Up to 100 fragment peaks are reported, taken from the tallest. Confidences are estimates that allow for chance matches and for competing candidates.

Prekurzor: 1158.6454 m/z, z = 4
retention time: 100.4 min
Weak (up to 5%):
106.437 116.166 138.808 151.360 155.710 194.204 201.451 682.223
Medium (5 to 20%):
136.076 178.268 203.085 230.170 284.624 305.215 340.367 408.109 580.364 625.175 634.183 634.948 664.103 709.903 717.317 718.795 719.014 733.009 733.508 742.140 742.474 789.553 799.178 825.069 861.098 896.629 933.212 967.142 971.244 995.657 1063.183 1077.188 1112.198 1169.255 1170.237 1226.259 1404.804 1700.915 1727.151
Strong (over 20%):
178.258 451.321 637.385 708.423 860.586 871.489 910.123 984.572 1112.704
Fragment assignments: [(451.321, "y(1) +K[+304.2071]"), (580.364, "y(2) +E"), (637.385, "y(3) +G"), (708.423, "y(4) +A"), (871.489, "y(5) +Y"), (984.572, "y(6) +I"), (634.948, "b(3)++ +[+304.2071]-VK[+304.2071]K[+304.2071]"), (733.009, "b(5)++ +PV"), (789.553, "b(6)++ +I"), (825.069, "b(7)++ +A"), (860.586, "b(8)++ +A"), (910.123, "b(9)++ +V"), (967.142, "b(10)++ +N"), (995.657, "b(11)++ +G"), (664.103, "b(11)+++"), (1077.188, "b(12)++ +Y"), (1112.704, "b(13)++ +A"), (742.140, "b(13)+++"), (1169.255, "b(14)++ +L"), (1226.259, "b(16)++ +GG"), (933.212, "b(19)+++ +GC[+57.0215]E"), (203.085, "int. AM"), (136.076, "Imm-Y"), (305.215, "tag ion"), (733.508, "b(5)++ 13C"), (742.474, "b(13)+++ 13C")]
Best hit: [+304.2071]-VK[+304.2071]K[+304.2071]PVIAAVNGYALGGGC[+57.0215]ELAMM[+15.9949]C[+57.0215]DIIYAGEK[+304.2071] (weak); [+304.2071]-VK[+304.2071]K[+304.2071]PVIAAVNGYALGGGC[+57.0215]ELAM[+15.9949]MC[+57.0215]DIIYAGEK[+304.2071] (weak)
The peaks do not settle the modification site.
From protein: Enoyl-CoA hydratase, mitochondrial (Echs1, Q8BH95); Location: 126-157; Observed mass: 4630.552 Da

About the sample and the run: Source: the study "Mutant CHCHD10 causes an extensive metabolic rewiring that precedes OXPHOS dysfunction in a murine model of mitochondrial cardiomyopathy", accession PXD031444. This one is from Mus musculus. Recorded for this sample: material: heart. Protein digestion was performed with trypsin. The mass spectrometer used was Orbitrap Fusion Lumos, with HCD as the fragmentation method.